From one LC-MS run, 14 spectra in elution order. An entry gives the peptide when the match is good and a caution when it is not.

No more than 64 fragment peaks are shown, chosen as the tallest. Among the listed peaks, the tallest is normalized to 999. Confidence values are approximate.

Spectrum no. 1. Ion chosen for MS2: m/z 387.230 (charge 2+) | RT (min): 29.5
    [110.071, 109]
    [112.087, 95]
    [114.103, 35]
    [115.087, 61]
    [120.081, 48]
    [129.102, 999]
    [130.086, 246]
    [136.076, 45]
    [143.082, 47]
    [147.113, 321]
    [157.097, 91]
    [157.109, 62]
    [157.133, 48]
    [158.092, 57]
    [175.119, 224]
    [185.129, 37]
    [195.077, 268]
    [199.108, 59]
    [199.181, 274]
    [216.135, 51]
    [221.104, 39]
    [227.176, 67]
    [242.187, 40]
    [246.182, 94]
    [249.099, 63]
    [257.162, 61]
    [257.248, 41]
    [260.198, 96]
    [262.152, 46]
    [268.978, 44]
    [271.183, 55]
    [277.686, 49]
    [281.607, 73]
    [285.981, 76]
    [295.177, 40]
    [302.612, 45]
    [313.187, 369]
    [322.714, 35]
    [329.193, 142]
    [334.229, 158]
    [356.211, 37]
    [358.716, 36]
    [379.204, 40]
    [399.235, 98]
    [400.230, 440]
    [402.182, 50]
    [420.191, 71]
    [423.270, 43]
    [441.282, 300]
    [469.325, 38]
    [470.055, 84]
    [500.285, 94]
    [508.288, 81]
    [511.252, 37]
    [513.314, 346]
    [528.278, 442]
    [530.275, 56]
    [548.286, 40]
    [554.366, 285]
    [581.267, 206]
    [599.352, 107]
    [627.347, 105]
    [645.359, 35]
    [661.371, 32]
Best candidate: KVNGEVK
Confidence: highly likely
Peaks accounted for: 129.102 is y1-H2O; 528.278 is b5; 147.113 is y1; 130.086 is y1-NH3; 599.352 is a6; 627.347 is b6; 399.235 is b4; 500.285 is a5; 246.182 is y2; 511.252 is b5-NH3; 645.359 is y6

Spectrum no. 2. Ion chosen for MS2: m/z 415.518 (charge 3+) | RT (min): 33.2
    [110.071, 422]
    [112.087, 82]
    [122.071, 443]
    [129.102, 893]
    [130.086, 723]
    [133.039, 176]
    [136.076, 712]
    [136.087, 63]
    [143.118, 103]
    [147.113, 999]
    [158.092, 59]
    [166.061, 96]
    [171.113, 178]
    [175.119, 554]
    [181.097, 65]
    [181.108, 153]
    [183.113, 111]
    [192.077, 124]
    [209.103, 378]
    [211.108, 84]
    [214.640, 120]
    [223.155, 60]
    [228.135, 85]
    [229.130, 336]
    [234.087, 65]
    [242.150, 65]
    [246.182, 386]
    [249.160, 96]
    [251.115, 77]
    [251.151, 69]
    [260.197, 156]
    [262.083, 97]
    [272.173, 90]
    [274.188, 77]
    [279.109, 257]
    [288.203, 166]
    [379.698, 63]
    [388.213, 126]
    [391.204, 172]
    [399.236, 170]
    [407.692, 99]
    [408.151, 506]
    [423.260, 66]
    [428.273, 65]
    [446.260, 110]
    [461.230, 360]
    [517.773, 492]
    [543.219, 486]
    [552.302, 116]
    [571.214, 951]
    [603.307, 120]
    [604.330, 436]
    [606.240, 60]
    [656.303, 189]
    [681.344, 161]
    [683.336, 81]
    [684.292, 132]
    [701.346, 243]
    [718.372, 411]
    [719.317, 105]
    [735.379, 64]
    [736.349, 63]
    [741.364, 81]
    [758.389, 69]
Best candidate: YC[Carbamidomethyl]DAN[Deamidated]GRPYK
Confidence: less likely
Peaks accounted for: 147.113 is y1; 129.102 is y1-H2O; 130.086 is y1-NH3; 136.076 is imm(Y); 461.230 is y8++; 112.087 is imm(R-NH3); 735.379 is y6

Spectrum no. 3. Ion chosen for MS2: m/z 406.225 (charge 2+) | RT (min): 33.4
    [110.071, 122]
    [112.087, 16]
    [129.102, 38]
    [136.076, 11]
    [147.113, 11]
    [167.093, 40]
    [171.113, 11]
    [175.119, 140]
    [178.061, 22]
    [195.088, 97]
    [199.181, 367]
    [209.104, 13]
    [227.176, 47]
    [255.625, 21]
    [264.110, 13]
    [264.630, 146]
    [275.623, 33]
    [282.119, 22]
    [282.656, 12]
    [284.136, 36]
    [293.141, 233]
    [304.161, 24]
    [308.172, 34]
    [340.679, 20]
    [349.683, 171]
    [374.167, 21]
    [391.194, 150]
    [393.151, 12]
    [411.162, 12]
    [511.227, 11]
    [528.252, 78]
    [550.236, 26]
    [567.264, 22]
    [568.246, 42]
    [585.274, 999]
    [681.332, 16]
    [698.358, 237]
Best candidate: IIGHSER
Confidence: about even
Also possible: ILGHSER [about even]
Mass alone cannot separate the I and L versions.
Peaks accounted for (best match): 585.274 is y5; 199.181 is a2; 698.358 is y6; 293.141 is y5++; 349.683 is y6++; 391.194 is y3; 264.630 is y4++; 175.119 is y1; 110.071 is imm(H); 195.088 is int(GH); 528.252 is y4; 227.176 is b2; 568.246 is y5-NH3; 167.093 is int(GH-CO); 284.136 is y5-H2O++; 308.172 is int(IGH); 304.161 is y2; 282.119 is int(GHS); 567.264 is y5-H2O; 255.625 is y4-H2O++; 374.167 is y3-NH3; 340.679 is y6-H2O++; 112.087 is imm(R-NH3); 681.332 is y6-NH3; 264.110 is int(GHS-H2O); 411.162 is int(GHSE); 171.113 is int(IG); 511.227 is y4-NH3

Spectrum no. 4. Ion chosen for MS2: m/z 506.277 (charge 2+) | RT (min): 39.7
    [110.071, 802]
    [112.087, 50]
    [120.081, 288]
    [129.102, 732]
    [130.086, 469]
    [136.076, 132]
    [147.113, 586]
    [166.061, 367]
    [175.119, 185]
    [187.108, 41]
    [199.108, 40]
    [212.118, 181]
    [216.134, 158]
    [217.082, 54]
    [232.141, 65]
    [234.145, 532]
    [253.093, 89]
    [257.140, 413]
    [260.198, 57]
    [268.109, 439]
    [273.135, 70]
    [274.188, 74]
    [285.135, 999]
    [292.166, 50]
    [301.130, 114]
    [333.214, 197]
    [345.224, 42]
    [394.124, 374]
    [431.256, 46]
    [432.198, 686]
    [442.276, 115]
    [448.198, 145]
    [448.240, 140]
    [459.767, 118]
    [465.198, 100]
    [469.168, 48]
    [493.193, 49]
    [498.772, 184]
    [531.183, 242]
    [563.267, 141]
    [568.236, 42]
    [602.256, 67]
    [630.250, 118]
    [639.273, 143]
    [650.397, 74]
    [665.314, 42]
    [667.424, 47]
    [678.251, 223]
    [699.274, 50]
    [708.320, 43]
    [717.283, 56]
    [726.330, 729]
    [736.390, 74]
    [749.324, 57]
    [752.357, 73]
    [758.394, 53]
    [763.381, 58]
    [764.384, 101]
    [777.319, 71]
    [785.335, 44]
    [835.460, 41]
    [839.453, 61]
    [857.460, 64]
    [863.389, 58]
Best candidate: DESHVAILK
Confidence: more likely than not
Peaks accounted for: 110.071 is imm(H); 129.102 is y1-H2O; 147.113 is y1; 130.086 is y1-NH3; 639.273 is b6; 752.357 is b7; 260.198 is y2; 217.082 is a2; 469.168 is b4; 568.236 is b5

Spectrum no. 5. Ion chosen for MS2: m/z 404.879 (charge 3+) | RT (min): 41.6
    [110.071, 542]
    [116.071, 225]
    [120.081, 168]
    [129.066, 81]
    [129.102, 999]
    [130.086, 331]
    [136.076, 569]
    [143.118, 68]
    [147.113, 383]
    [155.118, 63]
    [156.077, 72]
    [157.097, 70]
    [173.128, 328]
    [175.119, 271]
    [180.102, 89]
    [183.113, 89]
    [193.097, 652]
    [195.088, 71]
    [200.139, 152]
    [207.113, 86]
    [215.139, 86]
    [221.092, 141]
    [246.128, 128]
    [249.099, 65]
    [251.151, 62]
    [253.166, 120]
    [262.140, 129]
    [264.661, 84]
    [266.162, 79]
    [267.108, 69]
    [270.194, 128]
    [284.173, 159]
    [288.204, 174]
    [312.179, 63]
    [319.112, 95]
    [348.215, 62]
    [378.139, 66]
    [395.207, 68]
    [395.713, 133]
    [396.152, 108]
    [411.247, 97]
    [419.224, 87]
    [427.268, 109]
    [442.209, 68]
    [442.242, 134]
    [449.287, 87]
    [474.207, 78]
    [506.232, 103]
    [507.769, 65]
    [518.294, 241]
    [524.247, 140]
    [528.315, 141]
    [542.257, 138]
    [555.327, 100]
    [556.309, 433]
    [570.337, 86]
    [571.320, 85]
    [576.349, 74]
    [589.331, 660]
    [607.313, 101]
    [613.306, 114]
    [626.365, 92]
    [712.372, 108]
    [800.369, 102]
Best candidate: ESIEGAALTHGK
Confidence: about even
Peaks accounted for: 129.102 is y1-H2O; 110.071 is imm(H); 147.113 is y1; 130.086 is y1-NH3; 442.242 is y4; 555.327 is y5; 626.365 is y6

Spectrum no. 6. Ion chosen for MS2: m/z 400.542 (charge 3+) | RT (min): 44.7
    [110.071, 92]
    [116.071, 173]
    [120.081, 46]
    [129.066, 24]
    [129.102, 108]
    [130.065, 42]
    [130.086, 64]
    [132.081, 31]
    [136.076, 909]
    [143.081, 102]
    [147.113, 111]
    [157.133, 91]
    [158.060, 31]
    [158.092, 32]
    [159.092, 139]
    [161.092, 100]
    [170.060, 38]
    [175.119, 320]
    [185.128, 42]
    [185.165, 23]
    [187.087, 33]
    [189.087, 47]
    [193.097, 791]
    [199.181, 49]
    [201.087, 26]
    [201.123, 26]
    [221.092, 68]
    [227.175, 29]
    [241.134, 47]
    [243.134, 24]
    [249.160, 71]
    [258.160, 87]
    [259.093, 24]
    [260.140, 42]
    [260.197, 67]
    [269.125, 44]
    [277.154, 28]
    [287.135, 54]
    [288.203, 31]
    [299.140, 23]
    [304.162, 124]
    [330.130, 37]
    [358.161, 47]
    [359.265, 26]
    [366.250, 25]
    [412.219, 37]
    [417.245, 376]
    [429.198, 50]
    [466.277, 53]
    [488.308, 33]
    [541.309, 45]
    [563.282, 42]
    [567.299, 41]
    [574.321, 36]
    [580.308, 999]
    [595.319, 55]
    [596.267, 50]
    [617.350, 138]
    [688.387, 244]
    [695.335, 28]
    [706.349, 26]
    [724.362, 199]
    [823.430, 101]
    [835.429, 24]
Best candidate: STWVEEYRK with an M+2 precursor
Confidence: more likely than not
Peaks accounted for: 136.076 is imm(Y); 724.362 is y5; 159.092 is imm(W); 147.113 is y1; 129.102 is y1-H2O; 823.430 is y6; 161.092 is a2; 130.086 is y1-NH3; 595.319 is y4; 466.277 is y3; 189.087 is b2; 358.161 is int(VEE); 412.219 is y6++; 706.349 is y5-H2O

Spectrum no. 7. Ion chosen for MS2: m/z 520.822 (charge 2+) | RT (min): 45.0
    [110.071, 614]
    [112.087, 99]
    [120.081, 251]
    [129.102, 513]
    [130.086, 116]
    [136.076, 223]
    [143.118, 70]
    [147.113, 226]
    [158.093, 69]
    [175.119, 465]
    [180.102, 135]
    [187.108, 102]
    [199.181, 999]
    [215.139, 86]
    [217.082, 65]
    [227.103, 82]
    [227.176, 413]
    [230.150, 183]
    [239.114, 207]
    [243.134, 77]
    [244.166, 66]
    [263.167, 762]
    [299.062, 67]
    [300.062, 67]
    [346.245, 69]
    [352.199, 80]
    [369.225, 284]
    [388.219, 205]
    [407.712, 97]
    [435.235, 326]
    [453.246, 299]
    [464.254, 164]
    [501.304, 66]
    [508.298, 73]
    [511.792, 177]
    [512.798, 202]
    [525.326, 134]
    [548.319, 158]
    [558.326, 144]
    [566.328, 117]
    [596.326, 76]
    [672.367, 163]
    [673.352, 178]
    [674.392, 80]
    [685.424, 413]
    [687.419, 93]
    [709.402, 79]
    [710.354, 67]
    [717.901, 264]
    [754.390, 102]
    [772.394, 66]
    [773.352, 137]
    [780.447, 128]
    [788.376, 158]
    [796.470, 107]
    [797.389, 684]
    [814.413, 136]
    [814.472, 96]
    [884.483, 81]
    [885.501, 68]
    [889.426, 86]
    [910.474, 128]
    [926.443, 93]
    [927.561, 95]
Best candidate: ILEPEIAKK
Confidence: more likely than not
Peaks accounted for: 199.181 is a2; 129.102 is y1-H2O; 227.176 is b2; 685.424 is y6; 147.113 is y1; 130.086 is y1-NH3; 814.472 is y7; 927.561 is y8; 346.245 is y3

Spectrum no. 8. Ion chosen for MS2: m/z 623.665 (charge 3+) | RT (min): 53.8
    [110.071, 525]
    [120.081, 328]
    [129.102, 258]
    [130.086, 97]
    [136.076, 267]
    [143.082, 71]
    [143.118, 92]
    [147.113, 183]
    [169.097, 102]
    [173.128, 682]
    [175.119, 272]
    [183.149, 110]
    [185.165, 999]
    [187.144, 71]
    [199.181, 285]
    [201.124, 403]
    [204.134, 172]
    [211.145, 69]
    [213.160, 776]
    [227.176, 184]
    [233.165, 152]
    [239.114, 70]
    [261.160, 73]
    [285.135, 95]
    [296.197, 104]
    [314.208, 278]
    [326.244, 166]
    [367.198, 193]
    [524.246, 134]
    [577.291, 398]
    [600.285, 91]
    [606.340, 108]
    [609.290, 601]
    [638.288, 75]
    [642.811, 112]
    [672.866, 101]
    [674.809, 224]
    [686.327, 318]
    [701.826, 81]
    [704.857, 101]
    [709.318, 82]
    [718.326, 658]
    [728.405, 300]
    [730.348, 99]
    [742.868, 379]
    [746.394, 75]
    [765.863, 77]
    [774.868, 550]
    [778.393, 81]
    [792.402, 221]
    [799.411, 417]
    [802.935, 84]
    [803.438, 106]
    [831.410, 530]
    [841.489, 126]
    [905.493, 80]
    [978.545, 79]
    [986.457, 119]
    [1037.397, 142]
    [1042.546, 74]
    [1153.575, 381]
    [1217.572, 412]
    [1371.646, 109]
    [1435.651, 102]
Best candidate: SILFHTQHLGAM[Oxidation]LTQR
Confidence: highly likely
Peaks accounted for: 173.128 is a2; 110.071 is imm(H); 201.124 is b2; 577.291 is y10-NH3++; 1153.575 is y10-NH3; 120.081 is imm(F); 728.405 is y7-CH4SO; 314.208 is b3; 175.119 is y1; 792.402 is y7; 841.489 is y8-CH4SO; 296.197 is b3-H2O; 704.857 is y12++; 778.393 is y13++; 905.493 is y8; 978.545 is y9-CH4SO; 746.394 is y13-CH4SO++; 1042.546 is y9

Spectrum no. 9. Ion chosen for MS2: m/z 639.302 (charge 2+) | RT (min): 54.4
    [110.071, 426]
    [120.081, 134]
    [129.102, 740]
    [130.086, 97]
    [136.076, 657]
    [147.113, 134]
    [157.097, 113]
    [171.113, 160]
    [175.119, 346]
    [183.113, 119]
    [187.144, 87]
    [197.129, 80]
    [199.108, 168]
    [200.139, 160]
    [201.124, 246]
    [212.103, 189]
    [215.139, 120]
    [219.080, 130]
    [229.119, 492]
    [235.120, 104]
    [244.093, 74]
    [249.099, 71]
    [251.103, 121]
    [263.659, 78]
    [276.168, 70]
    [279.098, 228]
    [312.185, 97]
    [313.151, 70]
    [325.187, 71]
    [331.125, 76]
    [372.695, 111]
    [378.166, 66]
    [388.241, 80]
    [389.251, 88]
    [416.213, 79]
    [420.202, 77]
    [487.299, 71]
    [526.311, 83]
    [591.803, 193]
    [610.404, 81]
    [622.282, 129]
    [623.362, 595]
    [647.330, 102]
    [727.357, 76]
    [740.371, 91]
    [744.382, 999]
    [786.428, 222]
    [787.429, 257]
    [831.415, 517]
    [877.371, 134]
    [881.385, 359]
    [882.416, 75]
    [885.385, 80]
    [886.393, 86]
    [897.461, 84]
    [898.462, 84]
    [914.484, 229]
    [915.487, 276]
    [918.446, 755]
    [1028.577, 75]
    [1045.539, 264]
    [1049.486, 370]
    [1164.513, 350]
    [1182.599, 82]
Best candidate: IDMSSPNINMR
Confidence: more likely than not
Peaks accounted for: 744.382 is y6; 918.446 is y8; 831.415 is y7; 229.119 is b2; 1049.486 is y9; 1164.513 is y10; 175.119 is y1; 201.124 is a2; 372.695 is y6++; 647.330 is y5; 416.213 is y7++; 420.202 is y3; 727.357 is y6-NH3; 325.187 is int(PNI)

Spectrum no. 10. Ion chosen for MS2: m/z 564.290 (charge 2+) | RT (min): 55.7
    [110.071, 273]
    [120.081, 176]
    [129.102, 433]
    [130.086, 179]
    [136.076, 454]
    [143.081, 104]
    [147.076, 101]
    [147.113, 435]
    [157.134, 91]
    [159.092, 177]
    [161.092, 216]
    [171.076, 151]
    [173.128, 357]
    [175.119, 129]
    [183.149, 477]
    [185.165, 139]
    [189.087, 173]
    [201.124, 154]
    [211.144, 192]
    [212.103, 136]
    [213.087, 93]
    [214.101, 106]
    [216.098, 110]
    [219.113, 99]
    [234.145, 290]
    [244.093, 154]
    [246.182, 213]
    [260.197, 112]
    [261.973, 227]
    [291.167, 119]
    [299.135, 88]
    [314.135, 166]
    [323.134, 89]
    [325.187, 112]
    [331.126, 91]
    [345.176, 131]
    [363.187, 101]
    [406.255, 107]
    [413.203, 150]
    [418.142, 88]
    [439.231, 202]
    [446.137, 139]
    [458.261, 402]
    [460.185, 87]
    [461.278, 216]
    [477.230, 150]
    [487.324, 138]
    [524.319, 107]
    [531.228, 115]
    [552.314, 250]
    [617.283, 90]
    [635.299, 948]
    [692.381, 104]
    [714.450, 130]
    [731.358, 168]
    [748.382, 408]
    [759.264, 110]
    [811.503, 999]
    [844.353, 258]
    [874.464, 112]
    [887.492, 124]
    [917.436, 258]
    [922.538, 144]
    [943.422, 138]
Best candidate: PLWSADPDVK
Confidence: almost certain
Peaks accounted for: 183.149 is a2; 147.113 is y1; 129.102 is y1-H2O; 458.261 is y4; 917.436 is y8; 246.182 is y2; 211.144 is b2; 130.086 is y1-NH3; 159.092 is imm(W); 731.358 is y7

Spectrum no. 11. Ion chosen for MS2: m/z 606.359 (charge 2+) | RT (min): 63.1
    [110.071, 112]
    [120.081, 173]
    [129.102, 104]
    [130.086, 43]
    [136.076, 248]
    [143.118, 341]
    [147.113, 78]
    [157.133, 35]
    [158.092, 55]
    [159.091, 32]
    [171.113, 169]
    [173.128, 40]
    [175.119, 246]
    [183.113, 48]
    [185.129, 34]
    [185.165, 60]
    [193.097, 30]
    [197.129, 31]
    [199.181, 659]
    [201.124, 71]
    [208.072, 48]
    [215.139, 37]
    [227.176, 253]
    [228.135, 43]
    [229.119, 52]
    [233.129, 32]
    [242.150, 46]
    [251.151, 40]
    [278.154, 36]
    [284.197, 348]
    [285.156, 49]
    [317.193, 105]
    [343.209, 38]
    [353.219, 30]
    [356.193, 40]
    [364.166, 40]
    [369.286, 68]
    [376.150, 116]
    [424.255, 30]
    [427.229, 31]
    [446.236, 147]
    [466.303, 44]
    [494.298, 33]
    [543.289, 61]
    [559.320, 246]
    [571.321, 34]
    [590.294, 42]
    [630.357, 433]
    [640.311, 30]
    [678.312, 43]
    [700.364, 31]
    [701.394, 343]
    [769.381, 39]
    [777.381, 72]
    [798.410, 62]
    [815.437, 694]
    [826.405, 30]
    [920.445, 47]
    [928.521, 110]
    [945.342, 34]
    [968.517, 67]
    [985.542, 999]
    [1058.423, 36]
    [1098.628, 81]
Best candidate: LLGLNAAIEAAR
Confidence: almost certain
Peaks accounted for: 985.542 is y10; 815.437 is y8; 199.181 is a2; 630.357 is y6; 284.197 is b3; 701.394 is y7; 143.118 is int(LG-CO); 227.176 is b2; 559.320 is y5; 175.119 is y1; 171.113 is int(LG); 446.236 is y4; 928.521 is y9; 317.193 is y3; 1098.628 is y11; 968.517 is y10-NH3; 798.410 is y8-NH3; 158.092 is y1-NH3; 285.156 is int(GLN); 228.135 is int(LN); 356.193 is int(GLNA); 157.133 is int(AI-CO); 185.129 is int(AI); 494.298 is b5-NH3

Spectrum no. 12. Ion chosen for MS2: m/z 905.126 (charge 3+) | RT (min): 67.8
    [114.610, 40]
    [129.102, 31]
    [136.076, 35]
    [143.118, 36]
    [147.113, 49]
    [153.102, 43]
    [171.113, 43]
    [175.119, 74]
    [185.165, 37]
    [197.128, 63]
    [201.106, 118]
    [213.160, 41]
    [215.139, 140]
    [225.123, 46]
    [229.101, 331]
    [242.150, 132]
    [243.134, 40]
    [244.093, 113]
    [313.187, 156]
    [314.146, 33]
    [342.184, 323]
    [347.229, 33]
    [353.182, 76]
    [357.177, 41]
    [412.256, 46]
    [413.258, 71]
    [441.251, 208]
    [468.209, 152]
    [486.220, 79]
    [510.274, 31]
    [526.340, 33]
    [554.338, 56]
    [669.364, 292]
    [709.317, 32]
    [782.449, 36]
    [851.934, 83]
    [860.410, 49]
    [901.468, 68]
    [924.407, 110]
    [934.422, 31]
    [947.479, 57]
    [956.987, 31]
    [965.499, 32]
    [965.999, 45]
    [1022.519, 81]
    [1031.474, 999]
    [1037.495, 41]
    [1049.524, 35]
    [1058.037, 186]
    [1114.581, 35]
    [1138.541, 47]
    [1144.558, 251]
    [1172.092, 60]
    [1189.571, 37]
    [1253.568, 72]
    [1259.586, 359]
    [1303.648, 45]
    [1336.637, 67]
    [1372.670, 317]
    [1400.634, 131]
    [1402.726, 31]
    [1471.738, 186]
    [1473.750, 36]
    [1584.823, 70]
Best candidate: QLYEVKWDAVAAEKAGYDHFMLK with an M+1 precursor
Confidence: about even
Peaks accounted for: 242.150 is b2; 851.934 is b15++; 147.113 is y1; 225.123 is b2-NH3; 1303.648 is b11; 136.076 is imm(Y); 129.102 is y1-H2O

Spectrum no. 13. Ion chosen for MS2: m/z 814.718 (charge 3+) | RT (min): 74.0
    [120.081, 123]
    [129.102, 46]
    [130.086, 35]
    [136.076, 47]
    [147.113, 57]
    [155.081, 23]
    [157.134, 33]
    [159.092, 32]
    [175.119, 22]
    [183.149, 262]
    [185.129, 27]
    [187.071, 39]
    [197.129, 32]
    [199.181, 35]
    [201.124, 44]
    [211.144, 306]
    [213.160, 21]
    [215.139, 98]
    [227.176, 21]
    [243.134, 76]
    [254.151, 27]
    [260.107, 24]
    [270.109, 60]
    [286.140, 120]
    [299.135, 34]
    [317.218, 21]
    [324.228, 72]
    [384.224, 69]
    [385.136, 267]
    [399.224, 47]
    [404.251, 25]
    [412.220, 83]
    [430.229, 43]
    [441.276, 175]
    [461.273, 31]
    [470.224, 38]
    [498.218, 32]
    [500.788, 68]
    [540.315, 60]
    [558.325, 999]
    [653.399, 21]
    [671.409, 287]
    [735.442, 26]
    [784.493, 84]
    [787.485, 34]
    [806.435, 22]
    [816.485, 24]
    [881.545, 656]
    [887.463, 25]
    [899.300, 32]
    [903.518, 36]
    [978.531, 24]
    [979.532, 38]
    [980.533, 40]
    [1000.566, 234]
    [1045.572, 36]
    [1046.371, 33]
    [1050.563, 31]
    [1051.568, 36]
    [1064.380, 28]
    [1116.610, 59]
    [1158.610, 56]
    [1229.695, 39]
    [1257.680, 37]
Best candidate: ELLSEYEFPGDDIPIIPGSGLK, carrying an iron(III) ion in place of three protons (+52.911 Da) at an undetermined site
Confidence: about even
Peaks accounted for: 558.325 is y6; 881.545 is y9; 211.144 is int(IP); 671.409 is y7; 385.136 is int(PGDD); 183.149 is int(IP-CO); 441.276 is y9++; 120.081 is imm(F); 215.139 is a2; 784.493 is y8; 412.220 is int(PGSGL); 243.134 is b2; 324.228 is int(IPI); 270.109 is int(PGD); 540.315 is y6-H2O; 147.113 is y1; 136.076 is imm(Y); 129.102 is y1-H2O; 201.124 is int(LS); 199.181 is int(LL-CO); 130.086 is y1-NH3; 299.135 is int(PGSG); 1046.371 is b8-H2O; 498.218 is int(PGDDI); 899.300 is b7-H2O; 461.273 is y5; 1064.380 is b8; 404.251 is y4; 155.081 is int(PG); 317.218 is y3; 653.399 is y7-H2O; 227.176 is int(LL)

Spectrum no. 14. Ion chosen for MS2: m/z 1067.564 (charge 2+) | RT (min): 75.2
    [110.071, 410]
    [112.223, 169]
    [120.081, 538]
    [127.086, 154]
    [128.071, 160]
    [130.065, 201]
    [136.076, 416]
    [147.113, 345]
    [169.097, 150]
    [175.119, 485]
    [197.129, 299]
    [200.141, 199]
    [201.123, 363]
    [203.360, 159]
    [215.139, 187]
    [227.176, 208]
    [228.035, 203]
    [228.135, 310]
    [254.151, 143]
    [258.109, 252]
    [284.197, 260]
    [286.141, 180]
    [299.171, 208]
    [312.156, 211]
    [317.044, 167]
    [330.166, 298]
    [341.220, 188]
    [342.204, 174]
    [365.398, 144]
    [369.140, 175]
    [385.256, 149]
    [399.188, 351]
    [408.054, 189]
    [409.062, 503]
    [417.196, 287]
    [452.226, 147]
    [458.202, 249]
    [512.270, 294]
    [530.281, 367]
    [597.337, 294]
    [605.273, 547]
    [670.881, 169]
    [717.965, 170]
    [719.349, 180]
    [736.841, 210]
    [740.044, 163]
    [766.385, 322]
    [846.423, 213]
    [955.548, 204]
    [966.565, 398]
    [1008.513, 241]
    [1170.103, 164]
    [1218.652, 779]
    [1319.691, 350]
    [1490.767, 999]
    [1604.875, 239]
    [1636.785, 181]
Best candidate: SLTDLIGNTPLLELSNYNR with an M+1 precursor
Confidence: almost certain
Peaks accounted for: 1490.767 is y13; 1218.652 is y10; 175.119 is y1; 136.076 is imm(Y); 530.281 is b5; 201.123 is b2; 399.188 is b4-H2O; 1319.691 is y11; 766.385 is y6; 330.166 is int(LTD); 512.270 is b5-H2O; 417.196 is b4; 284.197 is int(LIG); 1008.513 is y8; 312.156 is int(LTD-H2O); 342.204 is int(DLI); 452.226 is y3

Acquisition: Peptides were produced with trypsin as the protease. Acquired on Orbitrap Exploris 480 with HCD.